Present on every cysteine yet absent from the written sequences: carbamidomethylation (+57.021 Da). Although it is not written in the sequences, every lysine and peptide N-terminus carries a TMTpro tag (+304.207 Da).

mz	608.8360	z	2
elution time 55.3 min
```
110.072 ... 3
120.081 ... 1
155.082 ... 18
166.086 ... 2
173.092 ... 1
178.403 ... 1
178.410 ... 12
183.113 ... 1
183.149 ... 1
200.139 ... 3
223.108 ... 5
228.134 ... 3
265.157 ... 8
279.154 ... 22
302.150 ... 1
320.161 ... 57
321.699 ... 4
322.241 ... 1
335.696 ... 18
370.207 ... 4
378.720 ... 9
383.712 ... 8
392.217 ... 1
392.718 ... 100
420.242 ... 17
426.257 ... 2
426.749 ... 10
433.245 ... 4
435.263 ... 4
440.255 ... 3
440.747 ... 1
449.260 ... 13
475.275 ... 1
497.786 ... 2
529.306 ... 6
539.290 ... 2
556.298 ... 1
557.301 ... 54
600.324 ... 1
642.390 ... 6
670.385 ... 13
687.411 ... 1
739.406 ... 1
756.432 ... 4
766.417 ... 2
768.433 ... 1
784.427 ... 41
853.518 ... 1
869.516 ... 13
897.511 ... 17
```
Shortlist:
  DHINLPGF [99%]
Chemical formula: C50[13C]7H86N12[15N]2O15
Calculated mass: 1215.6573 Da
Precursor error: +0.2 ppm
Share of listed intensity explained: 79%
Protein: Purine nucleoside phosphorylase (PNP, P00491)
Taxon: Homo sapiens
Measured neutral mass: 1215.657 Da
Cleavage: one end was not made by the enzyme
Residues whose order the peaks leave open: none
Fragment matches:
- b4^2, 392.718
- y3, 320.161
- b2, 557.301
- b4, 784.427
- internal PG, 155.082
- b5, 897.511
- b1, 420.242
- a5, 869.516
- b3, 670.385
- b5^2, 449.260
- b4-H2O^2, 383.712
- a2, 529.306
- a3, 642.390
- y2, 223.108
- a4, 756.432
- y4, 433.245
- internal IN-CO, 200.139
- internal IN, 228.134
- imm. H, 110.072
- b5-H2O^2, 440.255
- y1, 166.086
- b2-H2O, 539.290
- b6^2, 497.786
- b4-H2O, 766.417
- imm. F, 120.081
- b5-NH3^2, 440.747
- y3-H2O, 302.150
- precursor-NH3^2, 600.324

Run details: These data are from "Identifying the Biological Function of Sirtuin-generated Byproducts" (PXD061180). Sample species: Homo sapiens. The peptides result from digestion with trypsin. Peptides were fragmented with HCD and the spectra were recorded on Orbitrap Fusion Lumos.